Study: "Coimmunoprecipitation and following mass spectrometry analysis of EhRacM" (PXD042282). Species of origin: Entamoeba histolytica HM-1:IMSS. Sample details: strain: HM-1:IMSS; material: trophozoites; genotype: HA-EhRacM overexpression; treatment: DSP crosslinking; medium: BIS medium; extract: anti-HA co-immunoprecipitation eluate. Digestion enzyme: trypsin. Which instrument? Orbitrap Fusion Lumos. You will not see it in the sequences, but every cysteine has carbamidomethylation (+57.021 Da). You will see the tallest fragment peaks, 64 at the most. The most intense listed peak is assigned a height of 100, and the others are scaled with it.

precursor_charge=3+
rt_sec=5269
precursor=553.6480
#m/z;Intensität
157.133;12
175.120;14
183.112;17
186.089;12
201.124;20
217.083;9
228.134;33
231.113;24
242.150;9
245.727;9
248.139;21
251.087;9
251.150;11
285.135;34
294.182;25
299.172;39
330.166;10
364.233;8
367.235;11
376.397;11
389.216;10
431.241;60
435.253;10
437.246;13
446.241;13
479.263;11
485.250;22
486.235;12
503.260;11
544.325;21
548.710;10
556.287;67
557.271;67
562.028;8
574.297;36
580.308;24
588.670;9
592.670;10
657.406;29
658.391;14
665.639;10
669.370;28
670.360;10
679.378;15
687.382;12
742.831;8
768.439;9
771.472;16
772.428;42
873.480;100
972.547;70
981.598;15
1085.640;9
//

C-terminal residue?
Residue: lysine (K).

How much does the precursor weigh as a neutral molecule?
First m/z − 1.00728, then × 3: 1657.922 Da.

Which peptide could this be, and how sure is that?
* QFLNAIVTDIIHFK (confidence 0.99)

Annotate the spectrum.
183.112: internal VT-H2O, 186.089: internal NA, 201.124: internal VT, 217.083: internal TD, 228.134: internal LN, 248.139: a2, 251.150: internal IH, 285.135: internal HF, 294.182: y2, 299.172: internal LNA, 330.166: internal TDI, 364.233: internal IIH, 389.216: b3, 431.241: y3, 437.246: y7^2, 446.241: internal FLNA, 479.263: internal DIIH, 485.250: b4-H2O, 486.235: b4-NH3, 503.260: b4, 544.325: y4, 556.287: b5-H2O, 557.271: b5-NH3, 574.297: b5, 657.406: y5, 669.370: b6-H2O, 670.360: b6-NH3, 687.382: b6, 768.439: b7-H2O, 772.428: y6, 873.480: y7, 972.547: y8, 1085.640: y9

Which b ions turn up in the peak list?
b3, b4, b5 and b6.